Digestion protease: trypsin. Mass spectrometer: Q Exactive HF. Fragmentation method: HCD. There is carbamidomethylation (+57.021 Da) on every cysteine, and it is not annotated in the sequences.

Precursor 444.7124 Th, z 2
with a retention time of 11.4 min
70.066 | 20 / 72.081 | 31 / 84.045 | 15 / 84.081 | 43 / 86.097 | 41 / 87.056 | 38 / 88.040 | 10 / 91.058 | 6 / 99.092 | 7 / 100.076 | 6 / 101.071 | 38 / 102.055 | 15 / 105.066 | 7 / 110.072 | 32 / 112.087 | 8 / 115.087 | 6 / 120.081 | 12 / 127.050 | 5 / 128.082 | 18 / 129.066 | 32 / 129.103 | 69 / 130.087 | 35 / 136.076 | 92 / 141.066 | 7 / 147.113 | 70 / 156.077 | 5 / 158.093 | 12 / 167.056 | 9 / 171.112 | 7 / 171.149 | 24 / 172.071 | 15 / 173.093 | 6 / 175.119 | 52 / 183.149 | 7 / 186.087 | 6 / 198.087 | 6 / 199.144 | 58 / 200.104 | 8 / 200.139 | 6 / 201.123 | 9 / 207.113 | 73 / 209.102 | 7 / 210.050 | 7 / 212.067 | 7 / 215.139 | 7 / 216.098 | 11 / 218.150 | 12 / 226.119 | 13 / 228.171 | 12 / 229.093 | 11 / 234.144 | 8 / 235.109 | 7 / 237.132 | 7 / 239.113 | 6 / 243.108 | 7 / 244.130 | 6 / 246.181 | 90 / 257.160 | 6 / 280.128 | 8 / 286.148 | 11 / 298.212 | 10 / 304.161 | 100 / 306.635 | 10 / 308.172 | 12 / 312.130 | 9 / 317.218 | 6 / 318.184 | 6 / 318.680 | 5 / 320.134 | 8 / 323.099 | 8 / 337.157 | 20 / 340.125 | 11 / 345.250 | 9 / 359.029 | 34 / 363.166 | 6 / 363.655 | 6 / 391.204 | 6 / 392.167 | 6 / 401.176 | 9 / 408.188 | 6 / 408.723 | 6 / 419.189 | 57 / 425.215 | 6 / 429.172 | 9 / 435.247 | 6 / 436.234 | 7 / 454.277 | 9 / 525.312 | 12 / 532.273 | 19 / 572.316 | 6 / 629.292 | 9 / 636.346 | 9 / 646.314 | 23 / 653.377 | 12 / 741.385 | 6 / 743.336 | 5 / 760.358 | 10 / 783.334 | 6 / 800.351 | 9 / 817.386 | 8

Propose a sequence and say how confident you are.
AGNNIDER
Confidence in the match: 99%

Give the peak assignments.
84.045 = imm E-H2O, 86.097 = imm L/I, 87.056 = imm N, 88.040 = imm D, 101.071 = a2, 102.055 = imm E, 112.087 = imm R-NH3, 129.066 = b2, 158.093 = y1-NH3, 175.119 = y1, 243.108 = b3, 286.148 = y2-H2O, 304.161 = y2, 340.125 = b4-NH3, 401.176 = y3-H2O, 419.189 = y3, 532.273 = y4, 629.292 = y5-NH3, 646.314 = y5, 743.336 = y6-NH3, 760.358 = y6, 800.351 = y7-NH3, 817.386 = y7

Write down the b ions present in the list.
b2 and b3.

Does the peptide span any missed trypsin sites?
No missed cleavages.